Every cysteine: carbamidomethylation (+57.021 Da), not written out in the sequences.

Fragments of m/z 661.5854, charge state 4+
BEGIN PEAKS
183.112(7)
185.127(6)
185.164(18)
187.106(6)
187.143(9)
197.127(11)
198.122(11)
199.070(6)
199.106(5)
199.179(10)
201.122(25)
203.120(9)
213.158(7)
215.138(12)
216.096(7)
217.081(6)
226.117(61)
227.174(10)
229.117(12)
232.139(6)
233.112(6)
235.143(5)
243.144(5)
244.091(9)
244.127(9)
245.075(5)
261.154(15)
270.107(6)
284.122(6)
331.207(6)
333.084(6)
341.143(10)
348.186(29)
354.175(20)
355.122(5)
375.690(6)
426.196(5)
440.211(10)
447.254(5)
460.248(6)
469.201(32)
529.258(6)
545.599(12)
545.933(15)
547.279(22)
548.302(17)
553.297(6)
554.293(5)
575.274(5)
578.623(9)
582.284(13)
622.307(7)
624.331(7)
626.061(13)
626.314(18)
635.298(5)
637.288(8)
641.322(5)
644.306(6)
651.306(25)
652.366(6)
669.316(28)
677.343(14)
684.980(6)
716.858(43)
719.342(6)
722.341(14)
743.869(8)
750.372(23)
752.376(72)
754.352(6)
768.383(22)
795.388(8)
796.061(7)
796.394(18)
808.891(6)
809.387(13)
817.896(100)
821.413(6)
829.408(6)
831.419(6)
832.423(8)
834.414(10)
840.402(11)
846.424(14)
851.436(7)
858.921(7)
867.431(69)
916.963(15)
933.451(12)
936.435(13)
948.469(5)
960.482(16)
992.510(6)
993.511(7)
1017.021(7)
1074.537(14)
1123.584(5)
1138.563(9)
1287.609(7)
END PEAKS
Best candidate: AAPQQDLSVVMAGIREHYETVSNK 99%
Elemental formula: C113H183N33O38S
Calculated mass: 2642.3122 Da
Bonds covered: 16 of 23
Neutral mass: 2642.312 Da
Specificity: one end was not made by the enzyme
Interpreted peaks:
- 261.154: y2
- 348.186: y3
- 447.254: y4
- 548.302: y5
- 677.343: y6
- 840.402: y7
- 716.858: y12^2
- 752.376: y13^2
- 817.896: y14^2
- 545.599: y14^3
- 867.431: y15^2
- 578.623: y15^3
- 916.963: y16^2
- 960.482: y17^2
- 1017.021: y18^2
- 1074.537: y19^2
- 1138.563: y20^2
- 834.414: y22^3
- 626.061: y22^4
- 243.144: y2-H2O
- 244.127: y2-NH3
- 743.869: y13-NH3^2
- 808.891: y14-H2O^2
- 809.387: y14-NH3^2
- 858.921: y15-NH3^2
- 354.175: int PQQ
- 469.201: int PQQD
- 582.284: int PQQDL
- 669.316: int PQQDLS
- 545.933: y14^3 isotope
- 626.314: y22^4 isotope

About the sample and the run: The sample was prepared from Sparus aurata. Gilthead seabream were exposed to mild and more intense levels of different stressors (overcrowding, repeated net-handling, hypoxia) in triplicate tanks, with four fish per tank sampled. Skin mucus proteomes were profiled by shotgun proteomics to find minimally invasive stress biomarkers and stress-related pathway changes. Recorded for this sample: material: skin mucus; treatment: hypoxia. Enzymatic digestion was performed using trypsin. Note that the instrument was Q Exactive.